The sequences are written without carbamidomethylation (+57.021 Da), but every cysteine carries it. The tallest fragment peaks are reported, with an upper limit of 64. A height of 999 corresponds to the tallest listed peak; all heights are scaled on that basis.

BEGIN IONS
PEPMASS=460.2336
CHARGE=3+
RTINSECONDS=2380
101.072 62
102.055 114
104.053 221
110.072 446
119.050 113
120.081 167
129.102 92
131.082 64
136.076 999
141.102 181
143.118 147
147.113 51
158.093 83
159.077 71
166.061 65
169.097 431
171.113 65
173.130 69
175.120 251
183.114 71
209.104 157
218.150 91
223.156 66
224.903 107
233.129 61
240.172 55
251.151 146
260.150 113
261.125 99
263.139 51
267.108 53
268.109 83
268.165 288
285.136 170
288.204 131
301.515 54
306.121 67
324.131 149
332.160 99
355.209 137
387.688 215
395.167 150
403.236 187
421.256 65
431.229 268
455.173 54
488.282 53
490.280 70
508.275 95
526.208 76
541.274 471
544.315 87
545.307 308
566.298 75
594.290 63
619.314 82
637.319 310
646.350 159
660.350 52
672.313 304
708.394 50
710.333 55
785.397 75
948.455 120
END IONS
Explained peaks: [(102.055, "Imm-E"), (104.053, "Imm-M"), (110.072, "Imm-H"), (129.102, "y1-H2O"), (136.076, "Imm-Y"), (147.113, "y1"), (218.150, "y2"), (233.129, "a2"), (261.125, "b2"), (268.165, "int PAV"), (306.121, "int GEH-H2O"), (324.131, "int GEH"), (332.160, "b3"), (355.209, "y3"), (395.167, "int GEHA"), (403.236, "a4"), (431.229, "b4"), (455.173, "int MGEH"), (541.274, "y5"), (544.315, "int PAVYL"), (566.298, "a5"), (594.290, "b5"), (672.313, "y6"), (785.397, "y7"), (948.455, "y8")]
Putative peptide: YPAVYLMGEHAK 99%
Modified residues: none
Calculated monoisotopic mass: 1377.6751 Da
Precursor error: +2.8 ppm
Cleavages seen: 9 of 11
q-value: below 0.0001
From protein: Fe-S cluster assembly protein SufB (sufB, A0ABY6I3C7)
Location: 307-318
Neutral mass: 1377.679 Da
Residues whose order the peaks leave open: Y1-P2, G8-E9

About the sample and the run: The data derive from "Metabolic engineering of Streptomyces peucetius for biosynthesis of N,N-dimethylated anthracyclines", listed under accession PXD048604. The sample was sourced from Streptomyces peucetius subsp. caesius. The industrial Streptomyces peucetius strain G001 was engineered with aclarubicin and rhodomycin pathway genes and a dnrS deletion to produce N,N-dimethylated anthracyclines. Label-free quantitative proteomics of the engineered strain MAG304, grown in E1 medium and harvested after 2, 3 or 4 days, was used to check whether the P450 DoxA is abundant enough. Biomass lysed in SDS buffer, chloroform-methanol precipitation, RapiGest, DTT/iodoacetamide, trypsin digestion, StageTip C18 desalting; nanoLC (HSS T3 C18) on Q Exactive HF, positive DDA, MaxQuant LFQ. The digest was prepared with trypsin. Instrument and fragmentation method: Q Exactive HF, HCD.